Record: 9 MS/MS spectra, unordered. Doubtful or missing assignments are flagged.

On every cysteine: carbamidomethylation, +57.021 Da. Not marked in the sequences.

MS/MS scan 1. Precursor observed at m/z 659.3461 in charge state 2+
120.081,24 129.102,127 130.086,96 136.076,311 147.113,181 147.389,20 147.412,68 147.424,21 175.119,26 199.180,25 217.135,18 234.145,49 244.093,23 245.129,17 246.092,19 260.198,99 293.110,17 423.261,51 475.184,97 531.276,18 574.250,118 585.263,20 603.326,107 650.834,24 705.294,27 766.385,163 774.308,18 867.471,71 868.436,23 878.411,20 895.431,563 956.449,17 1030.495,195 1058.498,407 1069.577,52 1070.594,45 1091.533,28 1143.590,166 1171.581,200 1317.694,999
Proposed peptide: RVEAFYEYLK
Probability correct: 90%
Chemical formula: C63H92N14O17
Intensity explained: 82%
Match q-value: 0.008
Order taken from the database: R1-F5
Interpreted peaks: 120.081 -> F immonium, 129.102 -> y1-H2O, 130.086 -> y1-NH3, 136.076 -> Y immonium, 147.113 -> y1, 260.198 -> y2, 423.261 -> y3, 603.326 -> b5, 650.834 -> prec-NH3 2+, 766.385 -> b6, 878.411 -> b7-NH3, 895.431 -> b7, 1030.495 -> a8, 1058.498 -> b8, 1143.590 -> a9, 1171.581 -> b9, 1317.694 -> prec

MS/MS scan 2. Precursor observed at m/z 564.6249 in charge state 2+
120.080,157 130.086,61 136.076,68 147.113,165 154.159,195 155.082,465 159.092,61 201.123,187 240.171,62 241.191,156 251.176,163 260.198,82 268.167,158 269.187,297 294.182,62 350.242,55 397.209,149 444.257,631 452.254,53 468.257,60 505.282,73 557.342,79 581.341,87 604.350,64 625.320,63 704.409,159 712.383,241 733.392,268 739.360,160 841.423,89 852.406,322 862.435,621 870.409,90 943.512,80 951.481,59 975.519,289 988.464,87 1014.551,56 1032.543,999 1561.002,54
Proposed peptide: no reliable match

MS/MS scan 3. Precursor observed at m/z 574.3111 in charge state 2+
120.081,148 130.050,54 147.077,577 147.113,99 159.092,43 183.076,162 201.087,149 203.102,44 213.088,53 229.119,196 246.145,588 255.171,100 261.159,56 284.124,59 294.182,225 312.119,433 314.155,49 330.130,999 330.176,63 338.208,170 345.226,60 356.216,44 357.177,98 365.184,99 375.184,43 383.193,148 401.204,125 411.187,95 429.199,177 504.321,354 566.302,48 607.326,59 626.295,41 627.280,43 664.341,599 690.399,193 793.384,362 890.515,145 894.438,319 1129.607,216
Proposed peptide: unassigned

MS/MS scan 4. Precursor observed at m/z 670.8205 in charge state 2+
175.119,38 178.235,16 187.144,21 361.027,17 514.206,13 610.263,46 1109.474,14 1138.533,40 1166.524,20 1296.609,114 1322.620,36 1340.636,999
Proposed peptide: unidentified

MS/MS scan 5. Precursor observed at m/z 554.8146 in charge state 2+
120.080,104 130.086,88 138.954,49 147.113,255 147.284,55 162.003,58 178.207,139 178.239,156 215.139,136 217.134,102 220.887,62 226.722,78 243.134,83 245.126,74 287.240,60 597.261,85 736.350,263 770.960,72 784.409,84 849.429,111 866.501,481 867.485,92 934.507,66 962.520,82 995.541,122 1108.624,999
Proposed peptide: none found

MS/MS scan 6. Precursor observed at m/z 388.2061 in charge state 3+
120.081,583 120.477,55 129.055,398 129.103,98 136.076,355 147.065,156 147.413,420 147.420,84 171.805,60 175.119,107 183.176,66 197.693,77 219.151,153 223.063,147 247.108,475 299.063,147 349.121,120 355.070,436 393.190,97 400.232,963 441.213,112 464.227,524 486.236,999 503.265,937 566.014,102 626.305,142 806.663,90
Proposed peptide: KPYNPVAAM(+15.99)R
Probability correct: 75%
Interpreted peaks: 136.076 -> Y immonium, 175.119 -> y1, 393.190 -> y3, 400.232 -> y4-CH4SO, 464.227 -> y4, 486.236 -> b4-NH3, 503.265 -> b4

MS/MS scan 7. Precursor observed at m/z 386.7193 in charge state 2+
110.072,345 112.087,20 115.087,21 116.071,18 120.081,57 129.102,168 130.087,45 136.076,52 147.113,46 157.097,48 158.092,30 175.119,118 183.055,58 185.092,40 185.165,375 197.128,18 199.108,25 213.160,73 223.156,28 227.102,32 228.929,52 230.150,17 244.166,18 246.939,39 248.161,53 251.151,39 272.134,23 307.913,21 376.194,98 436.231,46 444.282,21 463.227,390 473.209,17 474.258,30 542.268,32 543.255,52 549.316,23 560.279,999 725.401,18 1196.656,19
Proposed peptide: VLPSSNR
Probability correct: 70%
Interpreted peaks: 112.087 -> R-NH3 immonium, 157.097 -> PS-CO internal, 158.092 -> y1-NH3, 175.119 -> y1, 185.092 -> PS internal, 185.165 -> a2, 213.160 -> b2, 272.134 -> y2-NH3, 376.194 -> y3, 463.227 -> y4, 542.268 -> y5-H2O, 543.255 -> y5-NH3, 560.279 -> y5

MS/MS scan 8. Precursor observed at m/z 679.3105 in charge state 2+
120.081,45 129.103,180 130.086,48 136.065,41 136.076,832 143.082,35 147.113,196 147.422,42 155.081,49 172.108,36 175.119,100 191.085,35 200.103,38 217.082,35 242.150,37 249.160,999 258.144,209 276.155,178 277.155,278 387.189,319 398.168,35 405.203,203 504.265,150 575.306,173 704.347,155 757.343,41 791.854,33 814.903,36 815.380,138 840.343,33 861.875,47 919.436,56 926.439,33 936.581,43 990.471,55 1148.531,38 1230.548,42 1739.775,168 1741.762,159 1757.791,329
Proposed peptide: no confident match

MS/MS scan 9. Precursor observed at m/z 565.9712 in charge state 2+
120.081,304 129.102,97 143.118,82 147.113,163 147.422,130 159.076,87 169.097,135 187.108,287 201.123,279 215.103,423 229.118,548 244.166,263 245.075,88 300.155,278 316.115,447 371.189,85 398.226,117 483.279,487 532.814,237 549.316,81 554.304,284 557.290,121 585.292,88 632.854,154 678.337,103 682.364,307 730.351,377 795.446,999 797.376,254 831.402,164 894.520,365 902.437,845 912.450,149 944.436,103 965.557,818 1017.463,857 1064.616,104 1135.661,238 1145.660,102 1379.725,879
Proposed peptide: unidentified

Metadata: The study covers Spodoptera frugiperda and Trichoplusia ni. The peptides result from digestion with trypsin. Multiply charged fragments may be listed at their singly charged m/z, since the data were charge-deconvoluted.